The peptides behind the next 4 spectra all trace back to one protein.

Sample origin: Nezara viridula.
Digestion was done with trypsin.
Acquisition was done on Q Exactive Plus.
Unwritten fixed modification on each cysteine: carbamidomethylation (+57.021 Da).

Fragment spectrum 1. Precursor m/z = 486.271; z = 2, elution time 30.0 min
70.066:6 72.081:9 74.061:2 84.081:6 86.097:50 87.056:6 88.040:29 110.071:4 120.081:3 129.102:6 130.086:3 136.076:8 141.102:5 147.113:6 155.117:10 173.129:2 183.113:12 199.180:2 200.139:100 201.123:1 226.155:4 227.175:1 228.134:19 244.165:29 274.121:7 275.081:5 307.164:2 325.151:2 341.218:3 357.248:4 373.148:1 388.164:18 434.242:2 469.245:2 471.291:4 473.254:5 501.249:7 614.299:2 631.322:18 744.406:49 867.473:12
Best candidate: NILCNLPK 0.99
Peak labels: 70.07 = P immonium, 84.08 = K-NH3 immonium, 86.10 = L/I immonium, 87.06 = a1, 129.10 = y1-H2O, 130.09 = y1-NH3, 147.11 = y1, 199.18 = int. IL-CO, 200.14 = a2, 226.16 = y2-H2O, 227.18 = int. IL, 228.13 = b2, 244.17 = y2, 274.12 = int. LC, 275.08 = int. CN, 341.22 = b3, 357.25 = y3, 388.16 = int. LCN, 471.29 = y4, 473.25 = a4, 501.25 = b4, 614.30 = y5-NH3, 631.32 = y5, 744.41 = y6

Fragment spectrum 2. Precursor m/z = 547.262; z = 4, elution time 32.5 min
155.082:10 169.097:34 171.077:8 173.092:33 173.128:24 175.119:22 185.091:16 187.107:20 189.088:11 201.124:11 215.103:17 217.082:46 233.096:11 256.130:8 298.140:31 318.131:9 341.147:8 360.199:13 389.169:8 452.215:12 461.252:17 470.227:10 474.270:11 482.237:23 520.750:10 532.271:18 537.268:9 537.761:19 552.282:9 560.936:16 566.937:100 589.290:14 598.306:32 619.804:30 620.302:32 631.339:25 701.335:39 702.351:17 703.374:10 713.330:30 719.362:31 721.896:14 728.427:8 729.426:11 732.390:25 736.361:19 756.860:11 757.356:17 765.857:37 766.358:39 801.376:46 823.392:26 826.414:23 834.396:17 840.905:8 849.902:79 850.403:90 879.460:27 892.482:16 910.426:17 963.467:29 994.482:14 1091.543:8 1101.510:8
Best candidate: ATTDVPAEYFQHLDHTGQR 0.99
Peak labels: 155.08 = b2-H2O, 169.10 = int. PA, 173.09 = b2, 175.12 = y1, 187.11 = int. DV-CO, 189.09 = int. TD-CO, 215.10 = int. DV, 217.08 = int. TD, 256.13 = b3-H2O, 298.14 = int. PAE, 318.13 = int. TTD, 360.20 = y3, 389.17 = b4, 461.25 = y4, 470.23 = b5-H2O, 482.24 = y8++, 537.27 = y9-H2O++, 537.76 = y9-NH3++, 566.94 = y14+++, 598.31 = y5, 619.80 = y10++, 620.30 = y10++ isotope, 701.34 = y11++, 713.33 = y6, 756.86 = y12-H2O++, 757.36 = y12-H2O++ isotope, 765.86 = y12++, 766.36 = y12++ isotope, 801.38 = y13++, 826.41 = y7, 840.91 = y14-H2O++, 849.90 = y14++, 850.40 = y14++ isotope, 963.47 = y8, 1091.54 = y9

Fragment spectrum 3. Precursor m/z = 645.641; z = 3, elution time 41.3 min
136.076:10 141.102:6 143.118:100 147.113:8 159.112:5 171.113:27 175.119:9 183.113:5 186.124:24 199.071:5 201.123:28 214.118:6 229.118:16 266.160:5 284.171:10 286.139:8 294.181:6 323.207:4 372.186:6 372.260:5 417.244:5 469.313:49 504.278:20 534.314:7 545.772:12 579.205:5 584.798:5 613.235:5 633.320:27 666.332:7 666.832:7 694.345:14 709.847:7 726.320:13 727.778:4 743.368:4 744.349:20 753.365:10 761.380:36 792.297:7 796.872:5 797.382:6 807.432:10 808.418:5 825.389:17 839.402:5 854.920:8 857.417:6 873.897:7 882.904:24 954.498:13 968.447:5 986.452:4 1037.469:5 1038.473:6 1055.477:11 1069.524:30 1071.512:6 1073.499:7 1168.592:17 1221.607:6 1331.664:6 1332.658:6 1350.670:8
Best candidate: GLDGSSSYVDFLCHLHK 0.99
Peak labels: 136.08 = Y immonium, 143.12 = a2, 147.11 = y1, 171.11 = b2, 201.12 = int. LD-CO, 229.12 = int. LD, 266.16 = y2-H2O, 284.17 = y2, 286.14 = b3, 534.31 = y4, 584.80 = y9++, 666.33 = y10++, 666.83 = y10++ isotope, 694.35 = y5, 709.85 = y11++, 753.37 = y12++, 796.87 = y13++, 807.43 = y6, 825.39 = y14++, 873.90 = y15-H2O++, 882.90 = y15++, 954.50 = y7, 1069.52 = y8, 1168.59 = y9, 1331.66 = y10, 1332.66 = y10 isotope
Probably mixed in: ESNYHLLESVQESLER [z=3] - 175.12 = y1, 417.24 = y3, 504.28 = y4, 633.32 = y5, 761.38 = y6, 857.42 = b7, 986.45 = b8

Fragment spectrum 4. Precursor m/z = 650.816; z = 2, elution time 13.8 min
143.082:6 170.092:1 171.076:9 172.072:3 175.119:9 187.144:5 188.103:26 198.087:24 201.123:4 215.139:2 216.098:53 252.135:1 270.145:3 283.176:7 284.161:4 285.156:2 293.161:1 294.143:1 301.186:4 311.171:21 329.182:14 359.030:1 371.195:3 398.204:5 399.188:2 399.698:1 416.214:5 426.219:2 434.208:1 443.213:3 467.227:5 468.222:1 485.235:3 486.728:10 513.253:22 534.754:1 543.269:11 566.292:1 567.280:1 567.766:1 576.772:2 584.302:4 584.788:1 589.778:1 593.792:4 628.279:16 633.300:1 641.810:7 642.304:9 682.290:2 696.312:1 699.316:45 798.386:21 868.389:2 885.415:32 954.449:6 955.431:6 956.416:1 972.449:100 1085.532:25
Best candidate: NTISSVADSNHR 0.99
Peak labels: 175.12 = y1, 187.14 = int. TI-CO, 188.10 = a2, 198.09 = b2-H2O, 201.12 = int. IS, 215.14 = int. TI, 216.10 = b2, 301.19 = a3, 311.17 = b3-H2O, 329.18 = b3, 398.20 = b4-H2O, 399.19 = b4-NH3, 399.70 = y7++, 416.21 = b4, 426.22 = y3, 434.21 = y8-H2O++, 443.21 = y8++, 485.24 = b5-H2O, 486.73 = y9++, 513.25 = y4, 534.75 = y10-NH3++, 543.27 = y10++, 584.30 = b6-H2O, 584.79 = y11-H2O++, 593.79 = y11++, 628.28 = y5, 641.81 = precursor-H2O++, 642.30 = precursor-NH3++, 682.29 = y6-NH3, 699.32 = y6, 798.39 = y7, 868.39 = y8-NH3, 885.42 = y8, 955.43 = y9-NH3, 972.45 = y9, 1085.53 = y10

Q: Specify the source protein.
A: Protein transport protein Sec24C (NEZAVI_LOCUS12574, A0A9P0HLV5).

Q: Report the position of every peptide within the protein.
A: ATTDVPAEYFQHLDHTGQR (618-636), NILCNLPK (695-702), NTISSVADSNHR (1198-1209), GLDGSSSYVDFLCHLHK (1235-1251).

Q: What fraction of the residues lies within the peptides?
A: Covered: 56 of 1258 residues = 4%.